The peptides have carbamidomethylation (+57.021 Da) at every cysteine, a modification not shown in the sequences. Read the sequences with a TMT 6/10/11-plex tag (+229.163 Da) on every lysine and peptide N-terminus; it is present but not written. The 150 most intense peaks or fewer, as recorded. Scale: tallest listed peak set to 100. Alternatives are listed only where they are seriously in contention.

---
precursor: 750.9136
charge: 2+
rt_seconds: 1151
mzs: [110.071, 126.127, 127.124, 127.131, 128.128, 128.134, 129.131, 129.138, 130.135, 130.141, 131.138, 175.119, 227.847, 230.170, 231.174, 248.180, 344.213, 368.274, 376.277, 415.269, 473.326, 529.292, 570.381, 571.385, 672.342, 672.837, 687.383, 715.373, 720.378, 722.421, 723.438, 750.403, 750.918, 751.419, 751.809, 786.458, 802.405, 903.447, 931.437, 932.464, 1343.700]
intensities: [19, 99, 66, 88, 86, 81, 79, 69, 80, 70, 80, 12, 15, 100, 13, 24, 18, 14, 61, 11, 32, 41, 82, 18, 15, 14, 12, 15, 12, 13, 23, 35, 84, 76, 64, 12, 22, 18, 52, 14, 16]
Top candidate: NGQWSEPPK [0.99]
Molecular formula: C62[13C]8H107N15[15N]2O19 | Theoretical neutral mass: 1499.8138 Da | Explained intensity: 79% | Bonds covered: 7 of 8 | Measured neutral mass: 1499.813 Da
Labelled peaks: 126.127: reporter, 127.124: reporter, 127.131: reporter, 128.128: reporter, 128.134: reporter, 129.131: reporter, 129.138: reporter, 130.135: reporter, 130.141: reporter, 131.138: reporter, 230.170: intact tag, 231.174: intact tag iso1, 344.213: b1, 376.277: y1, 473.326: y2, 529.292: b3, 570.381: y3, 571.385: y3 iso1, 687.383: a4, 715.373: b4, 750.918: p(2+), 751.419: p(2+) iso1, 786.458: y5, 802.405: b5

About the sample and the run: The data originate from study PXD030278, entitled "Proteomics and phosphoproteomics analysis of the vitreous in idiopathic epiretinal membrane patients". Sample origin: Homo sapiens. The sample: material: vitreous humor. The peptides come from proteins digested with trypsin. Which instrument and fragmentation? Orbitrap Exploris 480 and HCD.